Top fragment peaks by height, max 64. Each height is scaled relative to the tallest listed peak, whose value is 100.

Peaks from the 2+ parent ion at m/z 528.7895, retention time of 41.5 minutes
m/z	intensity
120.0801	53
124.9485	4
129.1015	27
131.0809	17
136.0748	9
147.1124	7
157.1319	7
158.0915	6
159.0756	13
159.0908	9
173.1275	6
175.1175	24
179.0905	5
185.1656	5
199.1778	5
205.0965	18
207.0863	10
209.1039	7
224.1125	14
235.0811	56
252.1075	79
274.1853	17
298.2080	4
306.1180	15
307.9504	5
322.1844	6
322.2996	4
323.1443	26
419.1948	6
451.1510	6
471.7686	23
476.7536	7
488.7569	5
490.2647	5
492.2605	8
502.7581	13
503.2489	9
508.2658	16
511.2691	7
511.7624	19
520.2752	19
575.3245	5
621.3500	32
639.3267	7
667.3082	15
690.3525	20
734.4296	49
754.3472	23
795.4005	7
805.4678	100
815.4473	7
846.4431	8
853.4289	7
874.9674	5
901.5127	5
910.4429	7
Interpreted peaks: 175.1175 y1 +R; 322.1844 y2 +F; 508.2658 y3 +W; 621.3500 y4 +L; 734.4296 y5 +I; 805.4678 y6 +A; 471.7686 y7^2 +H; 252.1075 b2 +NH; 323.1443 b3 +A; 158.0915 y1-17; 235.0811 b2-17; 306.1180 b3-17; 419.1948 b4-17; 224.1125 a2; 520.2752 precursor-17^2; 209.1039 HA internal; 298.2080 AIL internal; 120.0801 immonium F; 159.0908 immonium W
Potential peptides:
1) NHAILWFR (0.99)
Molecular formula: C51H73N15O10; Monoisotopic mass: 1055.5665 Da; Precursor error: -1.9 ppm; Share of listed intensity explained: 60%; Cleavages seen: 7 of 7; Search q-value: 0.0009; Taxon: Caenorhabditis elegans; Precursor neutral mass: 1055.564 Da

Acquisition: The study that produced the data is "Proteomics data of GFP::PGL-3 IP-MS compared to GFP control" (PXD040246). Sample: Caenorhabditis elegans. The protease used was trypsin. Peptides were fragmented with HCD and the spectra were recorded on Orbitrap Exploris 480.